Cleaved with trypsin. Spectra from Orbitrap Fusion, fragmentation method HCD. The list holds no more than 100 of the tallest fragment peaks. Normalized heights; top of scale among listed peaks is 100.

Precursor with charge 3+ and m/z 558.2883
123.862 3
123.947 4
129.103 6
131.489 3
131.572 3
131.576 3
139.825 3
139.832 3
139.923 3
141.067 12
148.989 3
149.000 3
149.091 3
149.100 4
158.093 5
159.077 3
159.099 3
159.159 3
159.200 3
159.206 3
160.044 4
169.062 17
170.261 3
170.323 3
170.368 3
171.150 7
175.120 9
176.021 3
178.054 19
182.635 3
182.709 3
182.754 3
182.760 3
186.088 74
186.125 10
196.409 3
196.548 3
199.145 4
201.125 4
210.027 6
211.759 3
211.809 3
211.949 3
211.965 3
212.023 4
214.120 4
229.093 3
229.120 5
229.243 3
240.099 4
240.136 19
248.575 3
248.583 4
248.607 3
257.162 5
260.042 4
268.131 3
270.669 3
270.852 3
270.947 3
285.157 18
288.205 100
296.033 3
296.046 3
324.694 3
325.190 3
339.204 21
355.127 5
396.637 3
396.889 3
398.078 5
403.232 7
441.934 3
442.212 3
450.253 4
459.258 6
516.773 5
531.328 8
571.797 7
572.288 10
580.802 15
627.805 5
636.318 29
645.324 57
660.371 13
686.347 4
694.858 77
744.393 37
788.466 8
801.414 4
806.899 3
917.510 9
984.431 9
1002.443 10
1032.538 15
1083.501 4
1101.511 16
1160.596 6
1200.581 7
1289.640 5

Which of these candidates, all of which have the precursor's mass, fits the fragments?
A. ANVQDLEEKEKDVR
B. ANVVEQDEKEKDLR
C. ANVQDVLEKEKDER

The peptide is ANVVEQDEKEKDLR (B). Totals of matched b and y ions: 8 for A, 19 for B and 6 for C.

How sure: 0.99
Fragment ions: 158.093 is a2; 169.062 is b2-17; 171.150 is int. VV-28; 175.120 is y1; 186.088 is b2; 186.125 is int. NV-28; 199.145 is int. VV; 201.125 is int. VE-28; 214.120 is int. NV; 229.120 is int. VE; 257.162 is a3; 268.131 is b3-17; 285.157 is b3; 288.205 is y2; 403.232 is y3; 450.253 is y7-18^2+; 459.258 is y7^2+; 516.773 is y8^2+; 531.328 is y4; 571.797 is y9-18^2+; 572.288 is y9-17^2+; 580.802 is y9^2+; 636.318 is y10-18^2+; 645.324 is y10^2+; 660.371 is y5; 686.347 is y11-17^2+; 694.858 is y11^2+; 744.393 is y12^2+; 788.466 is y6; 801.414 is y13^2+; 917.510 is y7; 1032.538 is y8; 1160.596 is y9; 1289.640 is y10